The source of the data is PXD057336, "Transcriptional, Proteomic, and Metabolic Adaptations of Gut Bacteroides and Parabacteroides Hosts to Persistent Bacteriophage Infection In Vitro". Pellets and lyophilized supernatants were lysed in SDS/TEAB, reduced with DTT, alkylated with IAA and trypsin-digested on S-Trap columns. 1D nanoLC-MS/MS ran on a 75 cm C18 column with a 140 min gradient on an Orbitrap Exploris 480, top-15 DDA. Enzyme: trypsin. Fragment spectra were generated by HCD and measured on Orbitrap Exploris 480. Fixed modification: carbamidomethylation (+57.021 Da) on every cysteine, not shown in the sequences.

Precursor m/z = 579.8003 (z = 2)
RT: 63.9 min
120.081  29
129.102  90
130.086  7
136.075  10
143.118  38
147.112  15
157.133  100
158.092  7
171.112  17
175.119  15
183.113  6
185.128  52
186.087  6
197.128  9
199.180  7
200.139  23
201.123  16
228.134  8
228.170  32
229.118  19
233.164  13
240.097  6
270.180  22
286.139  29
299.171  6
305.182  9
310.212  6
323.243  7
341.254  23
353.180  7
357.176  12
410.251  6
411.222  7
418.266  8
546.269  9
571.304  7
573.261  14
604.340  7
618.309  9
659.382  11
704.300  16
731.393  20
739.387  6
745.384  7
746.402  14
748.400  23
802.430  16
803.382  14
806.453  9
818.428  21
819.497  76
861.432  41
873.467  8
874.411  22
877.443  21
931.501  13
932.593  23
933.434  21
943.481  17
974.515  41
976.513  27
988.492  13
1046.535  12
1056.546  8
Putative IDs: {"GLDAALN(deam)DAVAK": "95%"}
Mods: deamidation on N7
Matched intensity: 26%
Bond coverage: 6 of 11
Neutral mass: 1157.586 Da
Residues whose order the peaks leave open: G1-L2, N7-A11
Matched peaks: y1 = 147.112 | y6 = 618.309 | y7 = 731.393 | y8 = 802.430 | y9 = 873.467 | y10 = 988.492 | b2 = 171.112 | b3 = 286.139 | b4 = 357.176 | y1-18 = 129.102 | y1-17 = 130.086 | y2-18 = 200.139 | y2-17 = 201.123 | a2 = 143.118